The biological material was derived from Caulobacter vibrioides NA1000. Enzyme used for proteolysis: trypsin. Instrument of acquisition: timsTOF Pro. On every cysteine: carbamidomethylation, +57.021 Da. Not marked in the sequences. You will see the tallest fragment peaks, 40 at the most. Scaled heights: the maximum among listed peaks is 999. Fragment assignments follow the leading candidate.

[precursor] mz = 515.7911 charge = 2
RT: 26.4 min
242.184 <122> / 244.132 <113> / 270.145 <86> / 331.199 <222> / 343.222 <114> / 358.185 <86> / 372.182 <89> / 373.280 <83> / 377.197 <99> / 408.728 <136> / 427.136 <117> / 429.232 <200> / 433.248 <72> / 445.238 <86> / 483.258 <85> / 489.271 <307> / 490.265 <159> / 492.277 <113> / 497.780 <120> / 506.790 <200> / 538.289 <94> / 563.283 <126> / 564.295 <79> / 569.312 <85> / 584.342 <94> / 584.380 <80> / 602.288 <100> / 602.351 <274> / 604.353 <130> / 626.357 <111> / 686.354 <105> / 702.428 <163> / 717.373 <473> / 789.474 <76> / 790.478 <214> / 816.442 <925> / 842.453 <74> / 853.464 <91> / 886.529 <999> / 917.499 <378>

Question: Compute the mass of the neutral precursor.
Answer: 1029.568 Da [(m/z − 1.00728) × 2].

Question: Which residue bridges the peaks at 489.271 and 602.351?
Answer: The residue mass of leucine or isoleucine (L/I) is 113.084, which matches the gap of 113.080.

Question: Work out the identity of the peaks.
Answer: y3 331.199, y8^2+ 408.728, b4 429.232, y5 489.271, prec-18^2+ 506.790, y6-18 584.342, y6 602.351, y7 717.373, y8 816.442, y9 917.499

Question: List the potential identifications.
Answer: LTVDLGTPSK (99%)